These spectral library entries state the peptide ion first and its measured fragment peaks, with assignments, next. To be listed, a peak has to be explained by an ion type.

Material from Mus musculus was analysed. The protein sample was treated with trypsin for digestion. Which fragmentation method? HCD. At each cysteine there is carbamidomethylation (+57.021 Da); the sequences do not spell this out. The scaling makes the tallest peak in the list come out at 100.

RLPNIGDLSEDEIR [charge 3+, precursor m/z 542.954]
175.119 / 16 y1
288.203 / 21 y2
417.247 / 22 y3
481.288 / 84 b4
532.271 / 36 y4
661.315 / 30 y5
730.342 / 17 y6-H2O
748.351 / 100 y6
766.423 / 84 b7
861.439 / 29 y7
976.446 / 23 y8
Certainty: 99%

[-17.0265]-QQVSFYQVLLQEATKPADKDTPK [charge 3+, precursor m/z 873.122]
120.081 / 19 F immonium
129.102 / 8 y1-H2O
136.076 / 20 Y immonium
159.113 / 9 int. VS-CO
187.107 / 11 int. VS
212.104 / 18 a2
228.134 / 8 int. QV
240.098 / 87 b2
244.165 / 33 y2
292.130 / 31 int. YQ
311.173 / 30 a3
339.167 / 62 b3
341.218 / 9 int. QVL
345.213 / 19 y3
391.197 / 13 int. YQV
408.188 / 100 b4-H2O
426.199 / 36 b4
439.199 / 12 int. FYQ
504.285 / 11 int. YQVL
555.256 / 44 b5-H2O
588.337 / 24 y5
628.296 / 8 int. PADKDT
703.365 / 7 y6
706.360 / 15 y13-NH3²⁺
714.875 / 12 y13²⁺
736.326 / 8 b6
771.412 / 26 y14²⁺
819.452 / 7 y15-NH3²⁺
827.953 / 41 y15²⁺
828.456 / 54 y15²⁺+i
853.440 / 14 y8-H2O
868.976 / 10 y16-NH3²⁺
871.451 / 75 y8
877.485 / 36 y16²⁺
877.992 / 49 y16²⁺+i
932.518 / 9 y17-H2O²⁺
933.013 / 30 y17-NH3²⁺
941.519 / 46 y17²⁺
999.539 / 23 y9
1023.052 / 60 y18²⁺
1096.584 / 13 y19²⁺
1097.086 / 26 y19²⁺+i
1100.597 / 19 y10
1140.105 / 25 y20²⁺
1140.605 / 44 y20²⁺+i
1171.631 / 28 y11
1300.685 / 17 y12
1301.680 / 18 y12+i
1411.714 / 16 y13-NH3
1428.729 / 14 y13
1541.821 / 12 y14
1654.911 / 9 y15
Certainty: 99%

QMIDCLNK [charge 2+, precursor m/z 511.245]
129.103 / 100 y1-H2O
147.112 / 24 y1
242.096 / 23 b2-H2O
243.144 / 19 y2-H2O
244.129 / 18 y2-NH3
261.156 / 45 y2
389.149 / 27 int. IDC
470.208 / 28 b4-H2O
502.238 / 26 parent-H2O²⁺
534.274 / 43 y4
630.232 / 22 b5-H2O
649.298 / 94 y5
762.383 / 54 y6
Certainty: 99%

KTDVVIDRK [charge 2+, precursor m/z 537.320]
129.103 / 100 y1-H2O
147.114 / 22 y1
473.273 / 22 y8²⁺
630.401 / 47 y5
844.492 / 76 y7
945.536 / 61 y8
Certainty: 98%

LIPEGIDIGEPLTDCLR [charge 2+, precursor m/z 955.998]
227.178 / 16 b2
284.124 / 48 int. PEG
397.210 / 29 int. IPEG
448.235 / 21 y3
512.235 / 72 int. PEGID
777.392 / 22 y6
842.927 / 27 y15²⁺
874.441 / 100 y7
1003.476 / 18 y8
1060.514 / 97 y9
1173.598 / 24 y10
1174.606 / 26 y10+i
1288.618 / 35 y11
1458.713 / 26 y13
Certainty: 99%